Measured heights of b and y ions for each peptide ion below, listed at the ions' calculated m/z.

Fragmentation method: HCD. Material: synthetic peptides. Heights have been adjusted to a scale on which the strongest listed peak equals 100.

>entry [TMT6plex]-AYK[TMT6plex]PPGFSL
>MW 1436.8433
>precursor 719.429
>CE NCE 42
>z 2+
MZ;Abundance %;assignment
132.102;3;y1
219.134;8;y2
301.207;46;b1
366.202;2;y3
459.794;7;b4^2
464.271;34;b2
520.277;23;y5
536.831;21;b6^2
610.366;7;b7^2
617.329;100;y6
653.882;3;b8^2
821.529;9;b3
974.587;3;y7

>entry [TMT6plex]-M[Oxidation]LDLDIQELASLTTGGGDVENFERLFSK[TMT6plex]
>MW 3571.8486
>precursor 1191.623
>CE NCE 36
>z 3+
MZ;Abundance %;assignment
376.276;29;y1
377.206;16;b1
440.284;32;y5^2
463.308;29;y2
578.340;7;y7^2
605.317;27;b3
610.376;20;y3
635.361;27;y8^2
699.883;5;y9^2
718.401;14;b4
723.460;11;y4
749.417;100;y10^2
833.428;71;b5
835.441;12;y12^2
863.952;11;y13^2
879.561;11;y5
892.462;18;y14^2
942.986;21;y15^2
946.512;38;b6
993.510;25;y16^2
1050.052;12;y17^2
1074.570;20;b7
1093.568;27;y18^2
1129.087;34;y19^2
1203.613;27;b8
1250.150;12;y21^2
1269.715;9;y8
1314.179;18;y22^2
1316.697;12;b9
1370.721;21;y23^2
1484.777;11;y25^2
1497.826;16;y10
1726.896;7;y13
1783.918;11;y14
1884.965;9;y15

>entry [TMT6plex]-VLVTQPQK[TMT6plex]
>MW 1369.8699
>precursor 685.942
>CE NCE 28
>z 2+
MZ;Abundance %;assignment
329.239;61;b1
376.276;26;y1
442.323;49;b2
504.334;4;y2
541.391;49;b3
601.387;100;y3
642.439;23;b4
729.446;14;y4
770.497;46;b5
830.493;40;y5
929.562;22;y6
995.609;5;b7
1042.646;27;y7

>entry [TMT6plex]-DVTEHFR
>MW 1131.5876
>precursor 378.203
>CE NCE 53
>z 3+
MZ;Abundance %;assignment
175.119;28;y1
230.127;2;y3^2
322.187;16;y2
345.197;100;b1
444.266;6;b2
459.246;3;y3

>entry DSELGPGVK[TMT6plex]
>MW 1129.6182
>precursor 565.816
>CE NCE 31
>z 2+
MZ;Abundance %;assignment
203.066;8;b2
315.213;53;y4^2
332.109;37;b3
343.724;19;y5^2
376.276;47;y1
400.266;4;y6^2
475.344;12;y2
502.214;3;b5
532.366;17;y3
629.418;91;y4
686.440;100;y5
799.524;9;y6